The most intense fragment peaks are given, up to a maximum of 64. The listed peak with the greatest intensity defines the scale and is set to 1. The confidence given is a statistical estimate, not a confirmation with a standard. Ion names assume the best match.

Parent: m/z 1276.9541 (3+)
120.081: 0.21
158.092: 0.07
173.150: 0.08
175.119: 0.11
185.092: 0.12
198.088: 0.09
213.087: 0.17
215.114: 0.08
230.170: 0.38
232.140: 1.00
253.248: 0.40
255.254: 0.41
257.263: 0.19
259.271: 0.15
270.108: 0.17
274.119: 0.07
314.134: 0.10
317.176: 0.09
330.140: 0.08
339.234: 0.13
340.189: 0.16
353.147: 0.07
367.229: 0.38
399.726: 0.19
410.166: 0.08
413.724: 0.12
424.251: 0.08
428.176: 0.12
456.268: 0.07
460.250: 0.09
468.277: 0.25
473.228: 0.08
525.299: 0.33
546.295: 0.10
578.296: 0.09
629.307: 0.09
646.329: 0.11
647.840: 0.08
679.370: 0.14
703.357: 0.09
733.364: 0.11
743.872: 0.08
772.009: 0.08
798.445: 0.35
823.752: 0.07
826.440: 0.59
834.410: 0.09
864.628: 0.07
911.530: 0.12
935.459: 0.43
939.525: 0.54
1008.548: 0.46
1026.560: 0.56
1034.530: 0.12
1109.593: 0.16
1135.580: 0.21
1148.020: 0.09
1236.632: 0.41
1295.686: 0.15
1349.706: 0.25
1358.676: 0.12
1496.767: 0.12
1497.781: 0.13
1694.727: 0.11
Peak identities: 175.119 -> y1 | 232.140 -> y2 | 460.250 -> y4 | 646.329 -> y5 | 733.364 -> y6 | 834.410 -> y7 | 935.459 -> y8 | 1034.530 -> y9 | 1135.580 -> y10 | 1236.632 -> y11 | 1349.706 -> y12 | 1496.767 -> y13 | 367.229 -> b1 | 468.277 -> b2 | 525.299 -> b3 | 679.370 -> b5 | 340.189 -> b5^2 | 826.440 -> b6 | 413.724 -> b6^2 | 939.525 -> b7 | 1026.560 -> b8 | 1358.676 -> b11 | 743.872 -> b13^2 | 158.092 -> y1-NH3 | 215.114 -> y2-NH3 | 330.140 -> y3-NH3 | 629.307 -> y5-NH3 | 1008.548 -> b8-H2O | 1109.593 -> b9-CH4SO | 578.296 -> b9-H2O^2 | 339.234 -> a1 | 798.445 -> a6 | 911.530 -> a7 | 185.092 -> PD-CO internal | 213.087 -> PD internal | 270.108 -> GPD internal | 274.119 -> SW internal | 314.134 -> PDT internal | 428.176 -> PDTN internal | 120.081 -> imm. F | 230.170 -> intact tag | 1497.781 -> y13 M+1
Best hit: [+229.1629]-HTGPGFLSM[+15.9949]ANAGPDTNGSQFFITTVTTSWLDGR (0.99)
Mass error: -0.3 ppm; Bond coverage: 21 of 33; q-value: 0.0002; Source protein: Peptidyl-prolyl cis-trans isomerase (KIW84_054515, A0A9D4WVJ0); Location: 153-186; Taxon: Pisum sativum; Precursor neutral mass: 3827.840 Da; Stretches of unproven order: P4-G5, M9-N11, A12-G13, P14-F21, L31-D32

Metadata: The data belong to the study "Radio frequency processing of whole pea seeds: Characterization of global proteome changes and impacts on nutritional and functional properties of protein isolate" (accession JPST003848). Biological source: Lathyrus oleraceus subsp. oleraceus. Sample conditions: material: seed protein isolate. Protease: trypsin. Mass spectrometer used: Q Exactive.